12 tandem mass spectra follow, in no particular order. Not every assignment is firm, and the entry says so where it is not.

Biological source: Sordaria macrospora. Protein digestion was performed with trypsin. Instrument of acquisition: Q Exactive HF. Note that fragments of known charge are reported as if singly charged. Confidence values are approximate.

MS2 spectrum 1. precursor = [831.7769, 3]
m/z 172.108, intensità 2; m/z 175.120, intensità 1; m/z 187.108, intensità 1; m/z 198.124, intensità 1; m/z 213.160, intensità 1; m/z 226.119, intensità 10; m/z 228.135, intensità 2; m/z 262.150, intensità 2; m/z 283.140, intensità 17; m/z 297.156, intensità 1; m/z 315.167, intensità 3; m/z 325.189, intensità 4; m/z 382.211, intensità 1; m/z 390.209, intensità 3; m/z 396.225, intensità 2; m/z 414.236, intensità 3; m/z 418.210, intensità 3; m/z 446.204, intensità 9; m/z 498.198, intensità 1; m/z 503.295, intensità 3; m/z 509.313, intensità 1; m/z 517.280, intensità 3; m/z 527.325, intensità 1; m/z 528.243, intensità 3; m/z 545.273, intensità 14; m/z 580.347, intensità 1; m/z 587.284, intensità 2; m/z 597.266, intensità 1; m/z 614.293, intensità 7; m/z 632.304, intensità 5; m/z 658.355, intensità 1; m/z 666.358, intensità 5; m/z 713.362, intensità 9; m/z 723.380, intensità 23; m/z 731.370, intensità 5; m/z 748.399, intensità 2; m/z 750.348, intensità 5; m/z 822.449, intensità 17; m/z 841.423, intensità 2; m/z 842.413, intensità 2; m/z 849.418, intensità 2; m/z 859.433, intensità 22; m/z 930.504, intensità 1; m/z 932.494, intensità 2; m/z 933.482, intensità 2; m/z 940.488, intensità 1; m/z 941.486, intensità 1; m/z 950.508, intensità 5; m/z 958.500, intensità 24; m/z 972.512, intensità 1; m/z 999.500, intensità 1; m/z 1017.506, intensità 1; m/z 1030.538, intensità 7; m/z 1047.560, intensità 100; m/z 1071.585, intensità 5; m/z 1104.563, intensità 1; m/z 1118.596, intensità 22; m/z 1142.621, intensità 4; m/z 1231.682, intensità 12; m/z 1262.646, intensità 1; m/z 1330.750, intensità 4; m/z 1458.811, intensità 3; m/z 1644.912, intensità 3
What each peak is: y1 (175.120) | y2 (262.150) | y3 (390.209) | y4 (503.295) | y5 (666.358) | y6 (723.380) | y7 (822.449) | y8 (950.508) | y9 (1047.560) | y10 (1118.596) | y11 (1231.682) | y12 (1330.750) | y13 (1458.811) | y15 (1644.912) | b5 (587.284) | b6 (750.348) | b7 (849.418) | b11 (1262.646) | y8-H2O (932.494) | y8-NH3 (933.482) | y9-NH3 (1030.538) | y21-H2O^2 (1142.621) | b9-H2O (1017.506) | int(VS) (187.108) | int(PQ-CO) (198.124) | int(VL) (213.160) | int(PQ) (226.119) | int(VQ) (228.135) | int(PGQ) (283.140) | int(APQ) (297.156) | int(SVQ) (315.167) | int(PQV) (325.189) | int(PQVG) (382.211) | int(LPGQ) (396.225) | int(VSVQ) (414.236) | int(PGQY) (446.204) | int(PGQYV) (545.273) | int(PGQYVS) (632.304) | int(PQVGYL) (658.355)
Ranking:
- [Formyl]-YLPGQYVSVQVLAPQVGYLQSR 85%
Precursor error: +1.0 ppm
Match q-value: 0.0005
Organism: Sordaria macrospora
Residues whose order the peaks leave open: Y1-Q5, S8-V9

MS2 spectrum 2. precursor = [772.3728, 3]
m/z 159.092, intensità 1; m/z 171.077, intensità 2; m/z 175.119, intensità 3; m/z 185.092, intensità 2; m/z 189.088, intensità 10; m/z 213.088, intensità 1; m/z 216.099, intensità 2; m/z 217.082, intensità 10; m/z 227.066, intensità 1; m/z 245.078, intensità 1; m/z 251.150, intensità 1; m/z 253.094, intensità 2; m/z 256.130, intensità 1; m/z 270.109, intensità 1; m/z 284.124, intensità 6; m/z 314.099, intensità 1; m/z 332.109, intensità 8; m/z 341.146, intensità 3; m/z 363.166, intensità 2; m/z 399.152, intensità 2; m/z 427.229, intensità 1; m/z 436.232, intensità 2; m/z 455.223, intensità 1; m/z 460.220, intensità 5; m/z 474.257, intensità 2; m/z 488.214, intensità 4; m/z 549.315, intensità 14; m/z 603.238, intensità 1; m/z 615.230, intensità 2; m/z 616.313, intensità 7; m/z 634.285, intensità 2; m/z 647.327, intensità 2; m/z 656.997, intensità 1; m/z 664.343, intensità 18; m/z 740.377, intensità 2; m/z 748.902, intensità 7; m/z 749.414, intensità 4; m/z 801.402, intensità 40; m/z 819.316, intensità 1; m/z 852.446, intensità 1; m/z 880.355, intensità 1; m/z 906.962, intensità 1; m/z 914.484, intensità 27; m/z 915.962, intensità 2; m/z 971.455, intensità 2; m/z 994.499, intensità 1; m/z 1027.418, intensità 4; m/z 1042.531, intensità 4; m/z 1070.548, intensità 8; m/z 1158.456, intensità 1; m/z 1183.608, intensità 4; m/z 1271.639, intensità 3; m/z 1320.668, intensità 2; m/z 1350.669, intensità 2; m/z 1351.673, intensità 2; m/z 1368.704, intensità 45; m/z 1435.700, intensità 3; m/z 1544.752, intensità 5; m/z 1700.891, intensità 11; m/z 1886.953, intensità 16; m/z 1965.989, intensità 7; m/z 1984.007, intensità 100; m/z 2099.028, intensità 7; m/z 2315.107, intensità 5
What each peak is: y1 (175.119) | y3 (436.232) | y4 (549.315) | y5 (664.343) | y6 (801.402) | y7 (914.484) | y12 (1368.704) | y13^2 (748.902) | y15 (1700.891) | y17 (1886.953) | y18 (1984.007) | y19 (2099.028) | b2 (217.082) | b3 (332.109) | b6 (615.230) | b8 (819.316) | y12-NH3 (1351.673) | y16-NH3^2 (906.962) | y18-H2O (1965.989) | b3-H2O (314.099) | a2 (189.088) | precursor (2315.107) | int(PS) (185.092) | int(DP) (213.088) | int(ED-H2O) (227.066) | int(ED) (245.078) | int(LH) (251.150) | int(HD) (253.094) | int(DPG) (270.109) | int(PGE) (284.124) | int(PGEG) (341.146) | int(EDPG) (399.152) | int(KPSN) (427.229) | int(PSNGV) (455.223) | int(PGEGF) (488.214) | int(PGEGFK) (616.313)
Ranking:
- SEDPGEGFKPSNGVLHDLNFR 99%
Precursor error: -0.5 ppm
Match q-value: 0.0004
Organism: Sordaria macrospora
Termini: one end was not made by the enzyme
Residues whose order the peaks leave open: S1-E2, G5-E6, G7-F8, P10-V14, N19-F20

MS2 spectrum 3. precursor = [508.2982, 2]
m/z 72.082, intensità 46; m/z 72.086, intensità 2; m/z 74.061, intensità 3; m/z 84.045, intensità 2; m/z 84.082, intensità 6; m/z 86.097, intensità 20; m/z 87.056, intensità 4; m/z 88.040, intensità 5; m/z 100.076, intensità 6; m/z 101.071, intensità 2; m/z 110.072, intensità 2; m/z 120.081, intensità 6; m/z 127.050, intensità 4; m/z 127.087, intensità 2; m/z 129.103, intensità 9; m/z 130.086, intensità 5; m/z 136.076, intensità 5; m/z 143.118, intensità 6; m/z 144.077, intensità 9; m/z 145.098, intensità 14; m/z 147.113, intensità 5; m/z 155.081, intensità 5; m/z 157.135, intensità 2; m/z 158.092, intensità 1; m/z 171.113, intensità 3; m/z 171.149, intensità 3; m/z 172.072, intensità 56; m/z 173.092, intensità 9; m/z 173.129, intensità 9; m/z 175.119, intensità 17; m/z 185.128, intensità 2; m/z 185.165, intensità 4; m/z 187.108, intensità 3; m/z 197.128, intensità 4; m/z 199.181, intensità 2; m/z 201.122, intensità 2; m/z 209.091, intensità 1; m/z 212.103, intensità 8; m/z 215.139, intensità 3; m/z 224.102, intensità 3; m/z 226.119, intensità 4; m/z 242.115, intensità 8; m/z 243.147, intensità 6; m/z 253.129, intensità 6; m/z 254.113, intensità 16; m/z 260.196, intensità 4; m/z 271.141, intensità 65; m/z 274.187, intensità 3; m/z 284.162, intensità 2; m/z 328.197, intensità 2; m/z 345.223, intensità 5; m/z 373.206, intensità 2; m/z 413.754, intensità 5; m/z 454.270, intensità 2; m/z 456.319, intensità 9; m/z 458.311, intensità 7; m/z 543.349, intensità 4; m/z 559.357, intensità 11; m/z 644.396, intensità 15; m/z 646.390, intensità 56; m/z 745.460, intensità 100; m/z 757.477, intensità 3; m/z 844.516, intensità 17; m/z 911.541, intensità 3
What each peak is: y1 (175.119) | y2 (274.187) | y3 (345.223) | y4 (458.311) | y5 (559.357) | y6 (646.390) | y7 (745.460) | b2 (172.072) | b3 (271.141) | y1-NH3 (158.092) | y3-NH3 (328.197) | b3-H2O (253.129) | b3-NH3 (254.113) | a1 (87.056) | a2 (144.077) | a3 (243.147) | int(AV-CO) (143.118) | int(LA-CO) (157.135) | int(AV) (171.113) | int(LA) (185.128) | int(VS) (187.108) | int(TL-H2O) (197.128) | int(TL) (215.139) | int(STLA) (373.206) | immonium V (72.082) | immonium T (74.061) | immonium L/I (86.097)
Ranking:
- NGVVSTLAVR 99%
Precursor error: -0.3 ppm
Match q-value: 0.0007
Organism: Sordaria macrospora
Termini: one end was not made by the enzyme
Residues whose order the peaks leave open: N1-G2

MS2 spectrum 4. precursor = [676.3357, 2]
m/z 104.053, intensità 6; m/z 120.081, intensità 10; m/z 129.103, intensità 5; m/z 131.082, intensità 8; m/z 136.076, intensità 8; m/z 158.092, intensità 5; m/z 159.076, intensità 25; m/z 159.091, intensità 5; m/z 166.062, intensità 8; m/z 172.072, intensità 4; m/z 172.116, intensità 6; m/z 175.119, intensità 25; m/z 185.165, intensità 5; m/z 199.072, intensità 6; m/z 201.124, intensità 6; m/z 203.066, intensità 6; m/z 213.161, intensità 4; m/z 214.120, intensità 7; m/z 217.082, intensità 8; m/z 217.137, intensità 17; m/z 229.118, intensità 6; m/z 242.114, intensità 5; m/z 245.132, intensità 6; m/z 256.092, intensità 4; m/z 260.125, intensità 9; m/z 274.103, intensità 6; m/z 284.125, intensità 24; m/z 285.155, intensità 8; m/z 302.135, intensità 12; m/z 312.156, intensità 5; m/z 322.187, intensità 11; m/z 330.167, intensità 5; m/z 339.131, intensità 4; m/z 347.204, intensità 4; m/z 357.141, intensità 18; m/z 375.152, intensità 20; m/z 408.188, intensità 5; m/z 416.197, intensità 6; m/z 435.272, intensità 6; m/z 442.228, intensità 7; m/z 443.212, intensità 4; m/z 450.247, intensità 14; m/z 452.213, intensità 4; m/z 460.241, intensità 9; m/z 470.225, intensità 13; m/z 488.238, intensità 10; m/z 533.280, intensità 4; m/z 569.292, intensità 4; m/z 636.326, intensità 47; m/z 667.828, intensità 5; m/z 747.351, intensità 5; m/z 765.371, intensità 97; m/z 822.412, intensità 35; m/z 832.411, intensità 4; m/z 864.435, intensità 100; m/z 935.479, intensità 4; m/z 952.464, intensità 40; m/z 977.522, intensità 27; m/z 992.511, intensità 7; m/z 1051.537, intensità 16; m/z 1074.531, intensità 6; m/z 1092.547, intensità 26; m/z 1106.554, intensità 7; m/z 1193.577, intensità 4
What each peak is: y1 (175.119) | y2 (322.187) | y3 (450.247) | y4 (636.326) | y5 (765.371) | y6 (864.435) | y7 (977.522) | y8 (1092.547) | b2 (159.076) | b3 (260.125) | b4 (375.152) | b5 (488.238) | y1-NH3 (158.092) | y5-H2O (747.351) | y8-H2O (1074.531) | b3-H2O (242.114) | b4-H2O (357.141) | b5-H2O (470.225) | b6-H2O (569.292) | a2 (131.082) | a5 (460.241) | precursor-NH3^2 (667.828) | int(LV-CO) (185.165) | int(TD-H2O) (199.072) | int(DL-CO) (201.124) | int(LV) (213.161) | int(TD) (217.082) | int(DL) (229.118) | int(GTD-H2O) (256.092) | int(GTD) (274.103) | int(TDL-H2O) (312.156) | int(TDL) (330.167) | immonium F (120.081) | immonium W (159.091)
Ranking:
- TGTDLVEWQFR 99%
Precursor error: +0.0 ppm
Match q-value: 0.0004
Organism: Sordaria macrospora
Termini: one end was not made by the enzyme
Residues whose order the peaks leave open: T1-G2

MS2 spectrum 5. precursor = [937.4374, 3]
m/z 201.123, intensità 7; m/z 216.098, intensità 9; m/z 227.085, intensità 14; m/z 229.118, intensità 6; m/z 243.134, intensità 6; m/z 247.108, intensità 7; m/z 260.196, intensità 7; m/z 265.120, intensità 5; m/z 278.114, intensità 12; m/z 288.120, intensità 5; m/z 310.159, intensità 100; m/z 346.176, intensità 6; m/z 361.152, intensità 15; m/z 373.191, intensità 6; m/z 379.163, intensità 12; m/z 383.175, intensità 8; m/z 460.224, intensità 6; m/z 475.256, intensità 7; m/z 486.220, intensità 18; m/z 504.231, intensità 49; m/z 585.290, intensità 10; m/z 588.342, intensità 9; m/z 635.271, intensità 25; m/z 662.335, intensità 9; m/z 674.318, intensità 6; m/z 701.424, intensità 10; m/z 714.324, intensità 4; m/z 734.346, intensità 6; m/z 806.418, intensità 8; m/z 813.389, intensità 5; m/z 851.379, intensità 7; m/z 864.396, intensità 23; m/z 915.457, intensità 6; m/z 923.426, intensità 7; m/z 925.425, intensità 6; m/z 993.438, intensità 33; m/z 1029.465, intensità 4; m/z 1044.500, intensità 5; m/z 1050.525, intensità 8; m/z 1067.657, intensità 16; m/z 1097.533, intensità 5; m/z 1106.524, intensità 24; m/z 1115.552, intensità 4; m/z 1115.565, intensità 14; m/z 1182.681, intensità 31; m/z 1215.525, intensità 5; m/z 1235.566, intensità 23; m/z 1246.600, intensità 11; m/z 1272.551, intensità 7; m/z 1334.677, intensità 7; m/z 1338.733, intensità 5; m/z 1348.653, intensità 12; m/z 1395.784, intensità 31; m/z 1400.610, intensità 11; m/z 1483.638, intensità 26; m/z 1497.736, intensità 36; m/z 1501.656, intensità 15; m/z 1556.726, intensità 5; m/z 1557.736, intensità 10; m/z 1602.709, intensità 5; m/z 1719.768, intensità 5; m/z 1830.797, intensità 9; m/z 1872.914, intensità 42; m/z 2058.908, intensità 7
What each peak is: y2 (260.196) | y6 (662.335) | y8 (864.396) | y9 (993.438) | y10 (1106.524) | y11 (1235.566) | y12 (1348.653) | b10 (1115.552) | b11 (1246.600) | b14-H2O (1557.736)
Ranking:
- EKIEQSLSEAMSQ[Deamidated]LEIEDSSAEDLK 45%
- EKIEQSLSEAMSQLEIEDSSAEDLK picked at isotope +1 40%
Organism: Sordaria macrospora

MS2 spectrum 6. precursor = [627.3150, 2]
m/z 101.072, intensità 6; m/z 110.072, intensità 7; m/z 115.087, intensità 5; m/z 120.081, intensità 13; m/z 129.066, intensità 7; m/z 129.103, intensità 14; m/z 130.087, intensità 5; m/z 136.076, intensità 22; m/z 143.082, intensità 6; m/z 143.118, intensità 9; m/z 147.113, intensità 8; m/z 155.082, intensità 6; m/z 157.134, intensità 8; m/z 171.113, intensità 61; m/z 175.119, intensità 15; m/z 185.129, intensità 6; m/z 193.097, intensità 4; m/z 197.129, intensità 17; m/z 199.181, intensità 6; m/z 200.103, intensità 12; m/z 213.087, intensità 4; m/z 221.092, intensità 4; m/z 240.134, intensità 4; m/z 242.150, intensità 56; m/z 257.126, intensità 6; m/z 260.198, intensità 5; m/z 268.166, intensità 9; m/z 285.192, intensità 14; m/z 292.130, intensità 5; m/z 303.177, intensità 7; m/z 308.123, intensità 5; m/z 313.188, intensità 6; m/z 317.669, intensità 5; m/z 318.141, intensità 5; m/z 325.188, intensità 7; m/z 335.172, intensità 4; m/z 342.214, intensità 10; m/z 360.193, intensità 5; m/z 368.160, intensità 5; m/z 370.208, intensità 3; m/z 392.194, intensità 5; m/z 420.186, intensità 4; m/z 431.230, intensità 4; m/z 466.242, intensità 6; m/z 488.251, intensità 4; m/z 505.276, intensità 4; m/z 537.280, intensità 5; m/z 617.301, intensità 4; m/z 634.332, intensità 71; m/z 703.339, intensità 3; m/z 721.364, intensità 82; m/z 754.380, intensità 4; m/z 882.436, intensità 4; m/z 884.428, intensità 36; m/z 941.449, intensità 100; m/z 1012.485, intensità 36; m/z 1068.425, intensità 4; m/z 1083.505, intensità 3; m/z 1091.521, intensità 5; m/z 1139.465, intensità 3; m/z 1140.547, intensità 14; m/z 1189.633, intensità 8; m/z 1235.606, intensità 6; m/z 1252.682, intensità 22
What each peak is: y1 (175.119) | y3 (303.177) | y4 (466.242) | y5 (537.280) | y6 (634.332) | y6^2 (317.669) | y7 (721.364) | y8 (884.428) | y9 (941.449) | y10 (1012.485) | y12 (1140.547) | b2 (171.113) | b3 (242.150) | b4 (313.188) | b5 (370.208) | y6-NH3 (617.301) | a2 (143.118) | a4 (285.192) | a5 (342.214) | int(GA-CO) (101.072) | int(AA-CO) (115.087) | int(GA) (129.066) | int(AA) (143.082) | int(GY-CO) (193.097) | int(GAA) (200.103) | int(GY) (221.092) | int(GAAG) (257.126) | int(AGY) (292.130) | int(GYS) (308.123) | immonium Y (136.076)
Ranking:
- LGAAGYSPAYGAR 99%
Precursor error: -3.7 ppm
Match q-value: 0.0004
Organism: Sordaria macrospora
Residues whose order the peaks leave open: G11-A12

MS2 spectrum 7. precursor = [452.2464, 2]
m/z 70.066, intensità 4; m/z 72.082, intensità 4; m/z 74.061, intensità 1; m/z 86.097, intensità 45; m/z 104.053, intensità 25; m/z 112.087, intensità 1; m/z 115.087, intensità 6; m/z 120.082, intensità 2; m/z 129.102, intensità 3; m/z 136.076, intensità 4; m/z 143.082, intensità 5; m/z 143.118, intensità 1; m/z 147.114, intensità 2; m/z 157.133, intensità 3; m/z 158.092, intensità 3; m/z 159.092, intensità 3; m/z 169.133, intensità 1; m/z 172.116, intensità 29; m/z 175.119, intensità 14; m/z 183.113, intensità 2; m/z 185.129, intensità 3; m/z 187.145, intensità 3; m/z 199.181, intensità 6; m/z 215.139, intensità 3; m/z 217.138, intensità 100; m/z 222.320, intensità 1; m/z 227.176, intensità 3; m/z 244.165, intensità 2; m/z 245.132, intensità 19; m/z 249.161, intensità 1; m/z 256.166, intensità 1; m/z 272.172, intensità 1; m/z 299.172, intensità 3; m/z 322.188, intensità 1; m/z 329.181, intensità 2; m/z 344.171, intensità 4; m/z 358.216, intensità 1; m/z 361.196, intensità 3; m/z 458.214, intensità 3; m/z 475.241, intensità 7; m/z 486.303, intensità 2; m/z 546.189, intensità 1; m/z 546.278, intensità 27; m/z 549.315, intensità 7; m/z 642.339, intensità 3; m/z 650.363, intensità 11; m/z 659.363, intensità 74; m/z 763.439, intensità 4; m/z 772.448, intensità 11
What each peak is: y1 (175.119) | y2 (361.196) | y3 (475.241) | y4 (546.278) | y5 (659.363) | y6 (772.448) | b2 (245.132) | b3 (358.216) | y1-NH3 (158.092) | y2-NH3 (344.171) | y3-NH3 (458.214) | y5-NH3 (642.339) | a2 (217.138) | int(LA-CO) (157.133) | int(LA) (185.129) | int(IL-CO) (199.181) | int(IL) (227.176) | int(LAN) (299.172) | immonium L/I (86.097) | immonium M (104.053) | immonium R-NH3 (112.087) | immonium W (159.092)
Ranking:
- MILANWR 99%
Precursor error: -1.5 ppm
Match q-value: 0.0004
Organism: Sordaria macrospora
Termini: one end was not made by the enzyme
Residues whose order the peaks leave open: none

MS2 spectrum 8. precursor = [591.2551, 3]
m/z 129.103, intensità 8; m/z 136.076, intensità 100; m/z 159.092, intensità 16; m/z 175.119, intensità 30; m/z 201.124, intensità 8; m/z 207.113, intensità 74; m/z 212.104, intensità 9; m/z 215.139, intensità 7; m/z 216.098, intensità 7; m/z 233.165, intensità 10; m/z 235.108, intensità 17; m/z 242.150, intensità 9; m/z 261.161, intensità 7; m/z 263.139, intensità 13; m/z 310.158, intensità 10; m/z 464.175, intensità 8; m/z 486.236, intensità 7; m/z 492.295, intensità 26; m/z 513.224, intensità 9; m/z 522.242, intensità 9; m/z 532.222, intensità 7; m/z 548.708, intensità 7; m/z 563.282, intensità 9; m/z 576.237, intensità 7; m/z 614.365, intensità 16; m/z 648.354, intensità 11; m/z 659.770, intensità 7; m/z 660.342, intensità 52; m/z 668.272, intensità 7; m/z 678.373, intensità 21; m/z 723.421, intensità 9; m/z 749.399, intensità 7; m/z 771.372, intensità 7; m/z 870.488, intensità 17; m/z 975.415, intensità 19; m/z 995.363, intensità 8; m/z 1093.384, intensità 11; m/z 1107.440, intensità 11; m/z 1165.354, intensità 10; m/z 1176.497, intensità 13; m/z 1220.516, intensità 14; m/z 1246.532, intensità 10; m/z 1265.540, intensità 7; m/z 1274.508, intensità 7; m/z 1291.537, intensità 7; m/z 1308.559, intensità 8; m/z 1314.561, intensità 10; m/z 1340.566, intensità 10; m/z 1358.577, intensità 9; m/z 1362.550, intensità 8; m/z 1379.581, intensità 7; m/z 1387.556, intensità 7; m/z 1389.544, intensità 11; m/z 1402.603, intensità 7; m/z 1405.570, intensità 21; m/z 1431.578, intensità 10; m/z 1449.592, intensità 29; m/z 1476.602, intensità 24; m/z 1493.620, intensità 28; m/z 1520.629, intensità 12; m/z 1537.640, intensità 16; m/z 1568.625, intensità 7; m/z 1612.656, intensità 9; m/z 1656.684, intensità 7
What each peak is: none
Ranking: no confident match

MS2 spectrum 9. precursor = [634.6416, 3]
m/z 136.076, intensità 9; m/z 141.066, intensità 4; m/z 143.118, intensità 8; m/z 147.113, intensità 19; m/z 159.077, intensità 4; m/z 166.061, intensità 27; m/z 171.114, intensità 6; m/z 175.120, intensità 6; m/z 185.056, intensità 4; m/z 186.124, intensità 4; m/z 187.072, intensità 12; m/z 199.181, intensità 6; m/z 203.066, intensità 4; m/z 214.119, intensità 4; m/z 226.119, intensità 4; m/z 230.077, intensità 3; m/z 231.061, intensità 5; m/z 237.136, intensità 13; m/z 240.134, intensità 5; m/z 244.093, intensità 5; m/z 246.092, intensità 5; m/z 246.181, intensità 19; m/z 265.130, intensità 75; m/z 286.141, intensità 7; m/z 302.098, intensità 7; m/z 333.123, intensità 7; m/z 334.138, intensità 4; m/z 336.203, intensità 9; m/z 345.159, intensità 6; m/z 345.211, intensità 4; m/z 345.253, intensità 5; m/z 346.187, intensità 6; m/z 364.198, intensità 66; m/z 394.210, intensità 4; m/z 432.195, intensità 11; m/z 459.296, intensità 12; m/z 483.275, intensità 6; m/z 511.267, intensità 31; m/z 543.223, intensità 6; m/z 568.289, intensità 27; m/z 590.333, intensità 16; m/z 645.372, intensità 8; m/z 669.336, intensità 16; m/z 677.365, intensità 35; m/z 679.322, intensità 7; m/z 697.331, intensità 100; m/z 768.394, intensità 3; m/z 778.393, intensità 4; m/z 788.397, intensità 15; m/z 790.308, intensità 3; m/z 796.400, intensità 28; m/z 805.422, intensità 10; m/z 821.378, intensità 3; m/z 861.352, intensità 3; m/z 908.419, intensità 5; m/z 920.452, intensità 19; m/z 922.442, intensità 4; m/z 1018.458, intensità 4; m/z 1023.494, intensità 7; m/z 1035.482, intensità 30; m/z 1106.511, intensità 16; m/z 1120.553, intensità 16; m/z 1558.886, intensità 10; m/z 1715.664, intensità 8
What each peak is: y1 (147.113) | y2 (246.181) | y3 (345.253) | y4 (459.296) | y5 (590.333) | y6 (677.365) | y7 (805.422) | y8 (920.452) | y9 (1035.482) | y10 (1106.511) | b1 (166.061) | b2 (265.130) | b3 (364.198) | b4 (511.267) | b5 (568.289) | b6 (697.331) | b7 (796.400) | y7-NH3 (788.397) | y7-H2O^2 (394.210) | y9-NH3 (1018.458) | b3-H2O (346.187) | b6-H2O (679.322) | b7-H2O (778.393) | a2 (237.136) | a3 (336.203) | a4 (483.275) | a6 (669.336) | int(VA-CO) (143.118) | int(GE-CO) (159.077) | int(VA) (171.114) | int(NV-CO) (186.124) | int(GE) (187.072) | int(DD-CO) (203.066) | int(NV) (214.119) | int(DD) (231.061) | int(DQ) (244.093) | int(MN) (246.092) | int(GEV) (286.141) | int(ADD) (302.098) | int(SMN) (333.123) | int(FGE) (334.138) | int(MNV) (345.159) | int(SMNV) (432.195)
Ranking:
- [Formyl]-HVVFGEVADDQSMNVVK 90%
Precursor error: +2.1 ppm
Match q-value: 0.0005
Organism: Sordaria macrospora
Residues whose order the peaks leave open: none

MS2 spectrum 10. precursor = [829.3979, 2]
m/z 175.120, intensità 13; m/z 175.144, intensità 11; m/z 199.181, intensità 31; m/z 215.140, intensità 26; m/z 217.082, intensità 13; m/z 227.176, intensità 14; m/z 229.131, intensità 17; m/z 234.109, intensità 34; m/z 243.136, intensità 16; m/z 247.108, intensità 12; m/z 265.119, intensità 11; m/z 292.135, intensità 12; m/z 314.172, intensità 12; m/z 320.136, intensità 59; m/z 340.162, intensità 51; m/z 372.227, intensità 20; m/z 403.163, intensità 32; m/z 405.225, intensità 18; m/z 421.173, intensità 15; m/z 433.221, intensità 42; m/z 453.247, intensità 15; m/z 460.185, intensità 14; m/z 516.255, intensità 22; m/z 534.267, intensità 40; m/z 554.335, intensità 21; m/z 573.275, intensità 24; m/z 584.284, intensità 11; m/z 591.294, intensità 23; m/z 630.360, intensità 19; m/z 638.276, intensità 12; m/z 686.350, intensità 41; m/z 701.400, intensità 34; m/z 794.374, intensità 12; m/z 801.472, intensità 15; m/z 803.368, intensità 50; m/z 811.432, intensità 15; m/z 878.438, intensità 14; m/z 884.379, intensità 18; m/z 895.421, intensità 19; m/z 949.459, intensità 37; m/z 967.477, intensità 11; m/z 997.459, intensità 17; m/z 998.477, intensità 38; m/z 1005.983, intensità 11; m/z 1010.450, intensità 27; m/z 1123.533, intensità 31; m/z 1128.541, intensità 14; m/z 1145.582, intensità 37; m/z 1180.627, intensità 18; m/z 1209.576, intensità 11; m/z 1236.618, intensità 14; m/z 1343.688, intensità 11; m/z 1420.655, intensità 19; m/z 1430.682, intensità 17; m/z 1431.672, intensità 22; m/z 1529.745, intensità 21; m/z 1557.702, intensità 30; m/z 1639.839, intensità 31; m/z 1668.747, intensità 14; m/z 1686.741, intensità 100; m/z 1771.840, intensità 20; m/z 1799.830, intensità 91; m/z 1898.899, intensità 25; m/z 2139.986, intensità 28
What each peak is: y5 (638.276) | y7 (794.374) | y8 (895.421) | y9 (1010.450) | y10 (1123.533) | y11 (1236.618) | b3 (421.173) | b3-H2O (403.163) | a2 (265.119)
Ranking:
- EYQILDTGVFDDNK picked at isotope +1 90%
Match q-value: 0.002
Organism: Sordaria macrospora
Residues whose order the peaks leave open: E1-Q3, G8-V9, F10-K14

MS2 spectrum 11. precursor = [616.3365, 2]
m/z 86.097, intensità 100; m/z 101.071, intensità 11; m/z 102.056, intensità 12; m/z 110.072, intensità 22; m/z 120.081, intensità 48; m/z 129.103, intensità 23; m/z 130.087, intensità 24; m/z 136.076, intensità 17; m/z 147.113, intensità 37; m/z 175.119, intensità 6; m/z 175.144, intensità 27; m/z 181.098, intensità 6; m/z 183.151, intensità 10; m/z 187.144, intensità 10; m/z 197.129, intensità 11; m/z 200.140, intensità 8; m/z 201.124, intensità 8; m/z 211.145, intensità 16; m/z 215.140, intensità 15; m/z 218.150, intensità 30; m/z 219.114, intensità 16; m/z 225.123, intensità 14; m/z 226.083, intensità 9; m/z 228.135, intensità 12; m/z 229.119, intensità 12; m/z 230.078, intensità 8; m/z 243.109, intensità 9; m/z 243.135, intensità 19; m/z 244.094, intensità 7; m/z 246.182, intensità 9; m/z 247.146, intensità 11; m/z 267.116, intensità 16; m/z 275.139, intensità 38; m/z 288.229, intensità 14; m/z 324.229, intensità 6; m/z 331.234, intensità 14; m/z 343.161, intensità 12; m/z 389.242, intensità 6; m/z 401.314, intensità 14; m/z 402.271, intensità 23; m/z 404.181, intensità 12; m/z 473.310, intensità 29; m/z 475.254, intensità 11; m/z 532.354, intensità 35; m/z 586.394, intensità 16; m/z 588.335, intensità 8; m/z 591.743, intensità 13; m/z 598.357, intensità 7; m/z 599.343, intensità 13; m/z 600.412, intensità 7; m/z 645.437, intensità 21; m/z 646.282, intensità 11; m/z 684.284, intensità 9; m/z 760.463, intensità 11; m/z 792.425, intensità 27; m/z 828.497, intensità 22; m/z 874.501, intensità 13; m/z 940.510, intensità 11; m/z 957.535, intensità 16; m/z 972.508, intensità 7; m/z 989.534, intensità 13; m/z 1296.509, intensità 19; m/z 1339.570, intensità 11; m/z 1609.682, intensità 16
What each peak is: y1 (147.113) | y2 (218.150) | y3 (331.234) | y4 (402.271) | y5 (473.310) | y6 (586.394) | y8 (828.497) | y9 (957.535) | b2 (275.139) | b3 (404.181) | b5 (646.282) | y1-H2O (129.103) | y1-NH3 (130.087) | y2-H2O (200.140) | y2-NH3 (201.124) | y9-NH3 (940.510) | a2 (247.146) | int(EN-H2O) (226.083) | int(VE) (229.119) | int(NQ) (243.109) | int(EN) (244.094) | int(VEN) (343.161) | immonium L/I (86.097) | immonium Q (101.071) | immonium E (102.056) | immonium F (120.081)
Ranking:
- [Formyl]-FVENQLAALAK 85%
Precursor error: -1.9 ppm
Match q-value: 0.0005
Organism: Sordaria macrospora
Residues whose order the peaks leave open: F1-V2, N4-Q5

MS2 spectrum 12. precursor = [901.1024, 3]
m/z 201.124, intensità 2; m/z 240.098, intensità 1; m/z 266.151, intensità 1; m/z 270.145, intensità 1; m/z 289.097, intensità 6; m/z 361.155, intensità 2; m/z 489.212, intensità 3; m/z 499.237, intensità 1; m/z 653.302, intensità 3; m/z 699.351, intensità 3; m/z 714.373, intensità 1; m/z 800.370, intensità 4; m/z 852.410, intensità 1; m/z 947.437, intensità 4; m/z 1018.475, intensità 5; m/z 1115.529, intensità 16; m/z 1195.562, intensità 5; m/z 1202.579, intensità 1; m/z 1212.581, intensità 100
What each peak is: y6 (653.302) | y7 (800.370) | y8 (947.437) | y9 (1018.475) | y10 (1115.529) | y11 (1212.581) | b2 (201.124) | b3 (361.155) | b4 (489.212) | b6 (699.351) | b11 (1202.579) | y11-NH3 (1195.562) | int(PPA) (266.151) | int(C[Carbamidomethyl]Q) (289.097) | int(IC[Carbamidomethyl]QP) (499.237)
Ranking:
- SIC[Carbamidomethyl]QPISS[Formyl]SITSSLPPAFFNSGYGR 10%
- SIC[Carbamidomethyl]QPIS[Formyl]SSITSSLPPAFFNSGYGR 10%
- SIC[Carbamidomethyl]QPISSS[Formyl]ITSSLPPAFFNSGYGR 10%
- SIC[Carbamidomethyl]QPISSSIT[Formyl]SSLPPAFFNSGYGR 5%